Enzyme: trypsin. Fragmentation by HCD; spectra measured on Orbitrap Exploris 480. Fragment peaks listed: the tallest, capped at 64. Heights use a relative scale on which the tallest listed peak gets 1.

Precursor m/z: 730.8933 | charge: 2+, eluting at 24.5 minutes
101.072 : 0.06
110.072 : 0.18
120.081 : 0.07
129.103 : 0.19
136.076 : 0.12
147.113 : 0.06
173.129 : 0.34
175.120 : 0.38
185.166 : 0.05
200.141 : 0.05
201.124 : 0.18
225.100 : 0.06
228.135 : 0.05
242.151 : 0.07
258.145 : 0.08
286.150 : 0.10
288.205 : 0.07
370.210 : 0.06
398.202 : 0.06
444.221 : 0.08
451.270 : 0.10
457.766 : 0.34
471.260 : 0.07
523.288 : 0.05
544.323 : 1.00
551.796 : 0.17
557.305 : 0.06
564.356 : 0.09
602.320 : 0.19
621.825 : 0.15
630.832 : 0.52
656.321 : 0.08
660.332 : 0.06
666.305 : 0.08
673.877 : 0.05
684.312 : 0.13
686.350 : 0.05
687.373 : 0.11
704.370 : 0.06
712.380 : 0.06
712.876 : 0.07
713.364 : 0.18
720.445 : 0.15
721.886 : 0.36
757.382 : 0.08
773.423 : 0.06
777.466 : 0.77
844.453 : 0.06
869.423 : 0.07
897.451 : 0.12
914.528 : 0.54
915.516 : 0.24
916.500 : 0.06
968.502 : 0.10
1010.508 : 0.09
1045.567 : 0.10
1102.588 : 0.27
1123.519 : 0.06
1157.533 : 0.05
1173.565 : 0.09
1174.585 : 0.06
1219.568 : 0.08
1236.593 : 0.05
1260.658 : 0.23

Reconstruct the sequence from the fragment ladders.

In neutral form, the 2+ precursor at m/z 730.8933 has a mass of 1459.772 Da.

y ladder from the C-terminus, baseline water + proton = 19.018:
y1 175.120: +156.102 = R
y2 288.205: +113.085 = L/I
y3 451.270: +163.065 = Y
y4 564.356: +113.086 = L/I
y? 720.445: +156.089 = a gap, perhaps R, or G + V
y? 777.466: +57.021 = G
y? 914.528: +137.062 = H
y? 1045.567: +131.039 = M
y? 1102.588: +57.021 = G
y? 1260.658: +158.070 = a gap, perhaps A + S, or G + T
MH+ - last y ion: 200.12 = a gap, perhaps L/I + S, or T + V

Stepping through the b ions from the N-terminus, beginning from a proton (1.007):
b2 201.124: +200.117 = a gap, perhaps L/I + S, or T + V
b3 258.145: +57.021 = G
b? 684.312: +426.167 = a stretch of undetermined residues
b? 1010.508: +326.196 = a stretch of undetermined residues
b? 1173.565: +163.057 = Y
Step from the final b ion to the whole peptide (MH+ - H2O): 269.20 = a gap, perhaps L/I + R

Joining the ladders at b 258.145 and y 1102.588: 101.05 = T

Putting the steps together: [200.117]GTGMHG[156.089]LYLR. This is not a full sequence. Mass does not tell L from I, so L stands for either.

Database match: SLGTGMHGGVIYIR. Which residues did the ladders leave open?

SL weighs 200.116, for the gap of 200.117.
GV weighs 156.090, for the gap of 156.089.
Total: 1459.761 Da calculated, 1459.772 Da from the precursor.

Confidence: 99%
Identified fragments: 110.072 imm H; 136.076 imm Y; 173.129 a2; 175.120 y1; 201.124 b2; 258.145 b3; 288.205 y2; 398.202 b5-18; 451.270 y3; 457.766 y8^2; 523.288 y9^2; 551.796 y10^2; 564.356 y4; 602.320 y11^2; 621.825 y12-18^2; 630.832 y12^2; 656.321 a7; 666.305 b7-18; 684.312 b7; 687.373 y13^2; 720.445 y6; 721.886 precursor-18^2; 777.466 y7; 914.528 y8; 1010.508 b11; 1045.567 y9; 1102.588 y10; 1173.565 b12; 1260.658 y12